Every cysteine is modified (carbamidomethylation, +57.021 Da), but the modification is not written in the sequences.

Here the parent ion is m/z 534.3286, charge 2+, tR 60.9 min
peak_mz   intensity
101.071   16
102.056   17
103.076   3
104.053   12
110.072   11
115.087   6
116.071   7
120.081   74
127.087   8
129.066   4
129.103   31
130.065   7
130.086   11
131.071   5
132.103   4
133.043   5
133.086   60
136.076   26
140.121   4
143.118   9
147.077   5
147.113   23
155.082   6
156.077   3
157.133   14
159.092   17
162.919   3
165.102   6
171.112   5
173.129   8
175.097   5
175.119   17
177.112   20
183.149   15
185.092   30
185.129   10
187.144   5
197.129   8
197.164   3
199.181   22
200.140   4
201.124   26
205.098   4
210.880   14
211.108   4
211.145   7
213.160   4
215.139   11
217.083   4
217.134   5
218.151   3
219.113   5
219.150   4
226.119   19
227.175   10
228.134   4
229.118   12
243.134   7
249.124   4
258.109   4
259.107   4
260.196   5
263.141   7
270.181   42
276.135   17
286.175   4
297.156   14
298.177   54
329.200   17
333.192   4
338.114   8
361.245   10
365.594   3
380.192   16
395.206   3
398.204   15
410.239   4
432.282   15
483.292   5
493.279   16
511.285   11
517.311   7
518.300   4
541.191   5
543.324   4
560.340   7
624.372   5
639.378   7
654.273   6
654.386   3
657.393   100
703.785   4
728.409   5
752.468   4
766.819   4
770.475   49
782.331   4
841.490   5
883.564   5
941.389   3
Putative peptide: (ac)-AAILPQATIK - very high, 99%
Chemical formula: C49H86N12O14 | Intensity explained: 39%
Peak identities: y1 +K at 147.113, y2 +I at 260.196, y3 +T at 361.245, y4 +A at 432.282, y5 +Q at 560.340, y6 +P at 657.393, y6 2+ at 329.200, y7 +L at 770.475, y8 +I at 883.564, b2 +(ac)-AA at 185.092, b3 +I at 298.177, y1-H2O at 129.103, y1-NH3 at 130.086, y6-H2O at 639.378, y7-H2O at 752.468, a3 at 270.181, internal-ATI at 286.175, internal-PQA at 297.156, internal-PQAT at 398.204, internal-LPQA at 410.239, internal-PQATI at 511.285, imm(Q) at 101.071

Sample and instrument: Derived from Actinia fragacea. Peptides were produced with trypsin as the protease. Run on Q Exactive HF, fragmented with HCD.